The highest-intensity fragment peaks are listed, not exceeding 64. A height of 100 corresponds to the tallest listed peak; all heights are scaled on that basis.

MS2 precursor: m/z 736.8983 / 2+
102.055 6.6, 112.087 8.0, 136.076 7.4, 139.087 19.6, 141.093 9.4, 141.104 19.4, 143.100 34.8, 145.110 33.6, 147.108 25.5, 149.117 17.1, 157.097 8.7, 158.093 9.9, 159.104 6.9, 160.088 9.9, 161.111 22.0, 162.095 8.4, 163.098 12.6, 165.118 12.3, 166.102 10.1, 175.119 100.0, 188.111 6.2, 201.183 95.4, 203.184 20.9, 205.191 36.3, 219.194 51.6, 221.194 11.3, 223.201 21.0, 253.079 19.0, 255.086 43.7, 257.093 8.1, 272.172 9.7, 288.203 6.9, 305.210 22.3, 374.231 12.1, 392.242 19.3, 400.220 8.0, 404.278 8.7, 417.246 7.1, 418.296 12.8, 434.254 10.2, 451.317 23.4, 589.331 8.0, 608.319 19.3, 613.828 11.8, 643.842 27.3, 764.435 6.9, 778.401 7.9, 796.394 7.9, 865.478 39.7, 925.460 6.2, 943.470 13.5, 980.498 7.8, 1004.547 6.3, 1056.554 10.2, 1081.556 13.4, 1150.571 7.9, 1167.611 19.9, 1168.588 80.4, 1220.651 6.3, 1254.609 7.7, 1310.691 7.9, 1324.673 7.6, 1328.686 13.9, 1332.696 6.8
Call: [iTRAQ8plex]-STDTSFILER
Posterior probability: 99%
Elemental formula: C57[13C]7H105N16[15N]O22; Share of listed intensity explained: 27%; Bond coverage: 8 of 9; Measured neutral mass: 1471.782 Da
Fragment matches:
175.119  y1
865.478  y7
305.210  cleaved tag
392.242  b1
608.319  b3
943.470  b6
1081.556  y9
1056.554  b7
158.093  y1-17
112.087  immonium R-17
400.220  y3-17
778.401  b5-18
796.394  b5
980.498  y8
417.246  y3
764.435  y6
102.055  immonium E
925.460  b6-18

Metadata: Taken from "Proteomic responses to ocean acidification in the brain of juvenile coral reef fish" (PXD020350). organism=Acanthochromis polyacanthus. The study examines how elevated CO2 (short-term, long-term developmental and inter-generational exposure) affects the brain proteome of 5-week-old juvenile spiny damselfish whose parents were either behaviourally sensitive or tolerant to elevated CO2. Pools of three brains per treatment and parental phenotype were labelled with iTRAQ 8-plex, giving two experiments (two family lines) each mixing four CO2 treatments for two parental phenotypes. Sample conditions: material: whole brain; time: juvenile, 5 weeks old; extract: protein, tryptic peptides, SCX fractionated; mixed channels: control and elevated CO2 (short-term, long-term, inter-generational) for sensitive and tolerant parental phenotypes. Enzyme: trypsin. Data were collected on Q Exactive HF.